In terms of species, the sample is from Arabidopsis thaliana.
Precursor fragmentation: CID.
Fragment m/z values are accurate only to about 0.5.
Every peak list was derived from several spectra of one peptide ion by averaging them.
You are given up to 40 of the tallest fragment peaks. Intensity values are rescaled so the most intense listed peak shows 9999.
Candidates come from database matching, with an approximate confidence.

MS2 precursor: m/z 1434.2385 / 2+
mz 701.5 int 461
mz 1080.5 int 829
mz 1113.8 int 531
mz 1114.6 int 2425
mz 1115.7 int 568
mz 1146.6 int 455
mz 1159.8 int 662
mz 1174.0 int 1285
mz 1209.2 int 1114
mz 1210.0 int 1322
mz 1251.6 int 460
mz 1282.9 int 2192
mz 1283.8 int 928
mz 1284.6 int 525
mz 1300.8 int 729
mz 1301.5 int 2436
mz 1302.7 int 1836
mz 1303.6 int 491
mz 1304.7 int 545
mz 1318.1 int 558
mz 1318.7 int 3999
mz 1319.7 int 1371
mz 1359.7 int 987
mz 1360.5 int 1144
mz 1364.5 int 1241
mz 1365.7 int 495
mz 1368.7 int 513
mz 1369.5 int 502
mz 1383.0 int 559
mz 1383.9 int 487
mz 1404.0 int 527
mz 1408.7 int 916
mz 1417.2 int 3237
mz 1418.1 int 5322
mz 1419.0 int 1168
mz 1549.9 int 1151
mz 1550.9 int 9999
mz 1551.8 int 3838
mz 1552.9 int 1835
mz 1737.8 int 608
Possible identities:
  [iTRAQ8plex]-GVVATTDAVEGC[Carbamidomethyl]TGVNVAVMVGGFPR: 0.60
  other: 0.40
Annotation:
b11 1304.7
y11 1146.6